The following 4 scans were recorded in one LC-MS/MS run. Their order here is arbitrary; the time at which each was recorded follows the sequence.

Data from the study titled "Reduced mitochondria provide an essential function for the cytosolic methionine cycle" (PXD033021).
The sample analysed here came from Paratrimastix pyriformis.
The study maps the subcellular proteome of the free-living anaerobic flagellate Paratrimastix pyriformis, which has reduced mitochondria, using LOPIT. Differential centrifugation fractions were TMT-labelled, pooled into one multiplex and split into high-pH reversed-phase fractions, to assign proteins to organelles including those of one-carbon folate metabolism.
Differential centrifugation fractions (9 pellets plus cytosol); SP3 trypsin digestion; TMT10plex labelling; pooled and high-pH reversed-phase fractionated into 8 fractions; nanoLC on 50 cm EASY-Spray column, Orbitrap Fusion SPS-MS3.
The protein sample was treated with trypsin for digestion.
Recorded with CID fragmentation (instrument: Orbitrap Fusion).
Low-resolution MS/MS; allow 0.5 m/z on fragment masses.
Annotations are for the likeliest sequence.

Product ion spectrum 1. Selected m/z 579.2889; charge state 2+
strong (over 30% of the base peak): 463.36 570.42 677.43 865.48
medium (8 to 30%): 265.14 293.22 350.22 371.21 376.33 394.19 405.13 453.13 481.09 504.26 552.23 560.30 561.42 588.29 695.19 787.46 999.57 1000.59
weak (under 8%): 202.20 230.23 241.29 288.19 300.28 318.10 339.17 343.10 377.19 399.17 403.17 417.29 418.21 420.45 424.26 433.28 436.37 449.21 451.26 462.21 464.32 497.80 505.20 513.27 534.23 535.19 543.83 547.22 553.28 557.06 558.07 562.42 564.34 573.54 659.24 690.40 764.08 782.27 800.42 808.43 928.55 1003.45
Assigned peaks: 376.33 = y1, 463.36 = y2, 677.43 = y4, 808.43 = y5, 865.48 = y6, 433.28 = y6^2, 497.80 = y7^2, 293.22 = b2, 350.22 = b3, 481.09 = b4, 695.19 = b6, 782.27 = b7, 560.30 = y3-18, 561.42 = y3-17, 265.14 = a2, 552.23 = a5, 570.42 = p-18^2, 377.19 = y1 isotope, 464.32 = y2 isotope
Suggested sequence: YEGMVDSK[+229.1629] (confidence 99%)
Retention time: 53.6 min

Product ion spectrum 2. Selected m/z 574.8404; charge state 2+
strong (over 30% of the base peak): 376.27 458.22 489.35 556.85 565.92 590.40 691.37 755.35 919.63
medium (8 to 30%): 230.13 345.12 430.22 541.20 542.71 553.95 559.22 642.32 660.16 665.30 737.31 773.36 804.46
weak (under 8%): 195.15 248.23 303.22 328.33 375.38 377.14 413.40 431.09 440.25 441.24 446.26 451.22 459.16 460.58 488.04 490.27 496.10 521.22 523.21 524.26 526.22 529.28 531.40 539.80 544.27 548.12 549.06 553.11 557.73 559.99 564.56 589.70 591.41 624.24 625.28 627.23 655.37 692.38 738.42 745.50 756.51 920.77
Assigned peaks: 376.27 = y1, 489.35 = y2, 590.40 = y3, 691.37 = y4, 804.46 = y5, 919.63 = y6, 524.26 = y7^2, 230.13 = b2, 345.12 = b3, 458.22 = b4, 559.22 = b5, 660.16 = b6, 773.36 = b7, 440.25 = b4-18, 541.20 = b5-18, 642.32 = b6-18, 755.35 = b7-18, 430.22 = a4, 565.92 = p-18^2, 377.14 = y1 isotope, 459.16 = b4 isotope, 490.27 = y2 isotope, 591.41 = y3 isotope, 692.38 = y4 isotope, 920.77 = y6 isotope
Suggested sequence: TQDITTLK[+229.1629] (confidence 99%)
Retention time: 64.8 min

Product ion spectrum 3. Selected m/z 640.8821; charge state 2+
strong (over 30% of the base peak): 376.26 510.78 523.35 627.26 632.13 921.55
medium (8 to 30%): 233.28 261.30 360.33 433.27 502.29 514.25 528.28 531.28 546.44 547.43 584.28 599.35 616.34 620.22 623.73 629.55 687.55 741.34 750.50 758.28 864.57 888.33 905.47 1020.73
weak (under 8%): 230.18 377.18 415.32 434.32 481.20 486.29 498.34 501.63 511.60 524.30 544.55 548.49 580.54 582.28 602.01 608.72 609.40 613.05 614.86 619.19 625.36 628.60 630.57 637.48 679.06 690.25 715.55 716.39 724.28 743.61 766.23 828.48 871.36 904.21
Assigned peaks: 376.26 = y1, 523.35 = y2, 637.48 = y3, 750.50 = y4, 864.57 = y5, 921.55 = y6, 1020.73 = y7, 510.78 = y7^2, 584.28 = y8^2, 261.30 = b2, 360.33 = b3, 531.28 = b5, 905.47 = b8, 514.25 = b5-17, 741.34 = b7-17, 233.28 = a2, 632.13 = p-18^2, 377.18 = y1 isotope, 524.30 = y2 isotope
Suggested sequence: LFVGNLNFK[+229.1629] (confidence 99%)
Retention time: 110.2 min

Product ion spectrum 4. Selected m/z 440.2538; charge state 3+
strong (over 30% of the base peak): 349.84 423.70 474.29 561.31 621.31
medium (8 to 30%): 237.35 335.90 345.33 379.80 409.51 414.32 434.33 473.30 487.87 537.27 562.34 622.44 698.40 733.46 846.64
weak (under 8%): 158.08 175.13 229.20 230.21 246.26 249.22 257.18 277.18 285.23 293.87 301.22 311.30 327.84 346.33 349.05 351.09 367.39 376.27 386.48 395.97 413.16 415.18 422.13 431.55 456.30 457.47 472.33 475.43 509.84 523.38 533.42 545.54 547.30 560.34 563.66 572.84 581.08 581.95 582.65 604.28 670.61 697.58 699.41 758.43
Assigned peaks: 175.13 = y1, 246.26 = y2, 345.33 = y3, 474.29 = y4, 621.31 = y5, 311.30 = y5^2, 758.43 = y6, 379.80 = y6^2, 301.22 = b1, 414.32 = b2, 561.31 = b3, 698.40 = b4, 349.84 = b4^2, 423.70 = b5^2, 487.87 = b6^2, 537.27 = b7^2, 572.84 = b8^2, 456.30 = y4-18, 533.42 = a3, 434.33 = p-18^3, 415.18 = b2 isotope, 475.43 = y4 isotope, 562.34 = b3 isotope, 622.44 = y5 isotope, 699.41 = b4 isotope
Suggested sequence: [+229.1629]-ALFHFEVAR (confidence 99%)
Retention time: 91.9 min